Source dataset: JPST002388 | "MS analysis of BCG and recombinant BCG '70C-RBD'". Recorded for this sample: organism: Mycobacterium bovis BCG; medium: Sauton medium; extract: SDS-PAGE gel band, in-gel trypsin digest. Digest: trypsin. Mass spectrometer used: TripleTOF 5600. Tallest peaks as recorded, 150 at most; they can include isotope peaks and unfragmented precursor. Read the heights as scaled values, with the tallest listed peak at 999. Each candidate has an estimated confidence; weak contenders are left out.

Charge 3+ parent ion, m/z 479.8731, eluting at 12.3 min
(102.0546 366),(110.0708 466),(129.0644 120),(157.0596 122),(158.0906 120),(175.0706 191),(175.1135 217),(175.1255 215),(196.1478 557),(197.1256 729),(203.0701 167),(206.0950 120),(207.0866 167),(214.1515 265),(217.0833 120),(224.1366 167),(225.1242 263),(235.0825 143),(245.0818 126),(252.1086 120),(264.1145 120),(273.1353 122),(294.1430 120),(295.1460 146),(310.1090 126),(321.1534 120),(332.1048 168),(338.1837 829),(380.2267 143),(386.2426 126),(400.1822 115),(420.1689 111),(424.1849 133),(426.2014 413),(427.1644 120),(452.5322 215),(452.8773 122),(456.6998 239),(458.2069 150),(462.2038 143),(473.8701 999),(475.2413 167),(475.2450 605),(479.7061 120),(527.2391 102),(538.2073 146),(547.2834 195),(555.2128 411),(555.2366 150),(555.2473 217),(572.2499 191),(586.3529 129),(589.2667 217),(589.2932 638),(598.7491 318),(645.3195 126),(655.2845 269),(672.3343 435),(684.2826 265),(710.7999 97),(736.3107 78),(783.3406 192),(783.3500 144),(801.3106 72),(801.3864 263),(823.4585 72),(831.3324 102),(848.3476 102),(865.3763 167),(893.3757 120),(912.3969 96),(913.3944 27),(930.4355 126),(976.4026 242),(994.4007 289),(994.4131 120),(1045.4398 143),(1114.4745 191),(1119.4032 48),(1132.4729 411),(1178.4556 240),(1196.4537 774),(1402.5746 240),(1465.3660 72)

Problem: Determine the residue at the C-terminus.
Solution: Arginine, written R.

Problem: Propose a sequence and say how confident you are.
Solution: QLSDEEM(+15.99)NHYR, 99%

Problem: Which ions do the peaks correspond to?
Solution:
m/z 102.0546: imm. E
m/z 110.0708: imm. H
m/z 158.0906: y1-NH3
m/z 175.0706: int(SD-CO)
m/z 175.1135: y1
m/z 203.0701: int(SD)
m/z 214.1515: a2
m/z 217.0833: int(DE-CO)
m/z 224.1366: b2-H2O
m/z 225.1242: b2-NH3
m/z 245.0818: int(DE)
m/z 252.1086: int(NH)
m/z 295.1460: y4 2+
m/z 321.1534: y2-NH3
m/z 332.1048: int(SDE)
m/z 338.1837: y2
m/z 424.1849: y6-H2O 2+
m/z 426.2014: b4-H2O
m/z 458.2069: y3-NH3
m/z 473.8701: parent-H2O 3+
m/z 475.2413: y3
m/z 555.2128: y8 2+
m/z 555.2366: b5-H2O
m/z 572.2499: y4-NH3
m/z 589.2932: y4
m/z 598.7491: y9 2+
m/z 655.2845: y10 2+
m/z 684.2826: b6-H2O
m/z 736.3107: y5
m/z 831.3324: b7-H2O
m/z 848.3476: y6-NH3
m/z 865.3763: y6
m/z 976.4026: y7-H2O
m/z 994.4007: y7
m/z 1045.4398: y8-CH4SO
m/z 1132.4729: y9-CH4SO
m/z 1178.4556: y9-H2O
m/z 1196.4537: y9

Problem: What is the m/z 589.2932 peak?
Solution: You are looking at y4 at m/z 589.2932, which corresponds to the last 4 residues (NHYR), charge 1+.